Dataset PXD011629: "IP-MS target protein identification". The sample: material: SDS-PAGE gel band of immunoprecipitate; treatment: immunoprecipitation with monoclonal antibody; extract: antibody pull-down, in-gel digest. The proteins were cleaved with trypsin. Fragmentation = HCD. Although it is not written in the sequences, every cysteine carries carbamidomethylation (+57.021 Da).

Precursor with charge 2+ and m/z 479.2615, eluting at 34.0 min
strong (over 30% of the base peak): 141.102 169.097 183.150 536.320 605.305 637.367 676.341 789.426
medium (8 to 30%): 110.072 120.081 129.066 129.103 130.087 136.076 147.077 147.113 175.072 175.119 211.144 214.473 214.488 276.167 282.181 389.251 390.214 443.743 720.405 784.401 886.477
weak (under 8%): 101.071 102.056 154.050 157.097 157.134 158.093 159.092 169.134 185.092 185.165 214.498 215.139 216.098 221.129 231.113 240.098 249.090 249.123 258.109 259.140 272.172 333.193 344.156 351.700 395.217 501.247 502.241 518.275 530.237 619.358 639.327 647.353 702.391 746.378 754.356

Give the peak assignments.
y1 +K 147.113
y2 +W 333.193
y3 +G 390.214
y4 +Q 518.275
y5 +S 605.305
y6 +A 676.341
y7 +L 789.426
y7 2+ 395.217
y8 +P 886.477
y8 2+ 443.743
b2 +AP 169.097
b3 +L 282.181
y1-H2O 129.103
y1-NH3 130.087
y4-NH3 501.247
a2 141.102
internal-PL-CO 183.150
internal-PL 211.144
internal-SQ 216.098
internal-ASQG 344.156
immonium Q 101.071
immonium W 159.092

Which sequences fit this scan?
APLASQGWK
Chance of being right: 99%

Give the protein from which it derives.
Probable ATP-dependent RNA helicase DDX28 (DDX28, Q9NUL7, Homo sapiens), residues 90 to 98.

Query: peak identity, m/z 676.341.
At m/z 676.341 the ion is y6, which denotes the last 6 residues (ASQGWK), charge 1+.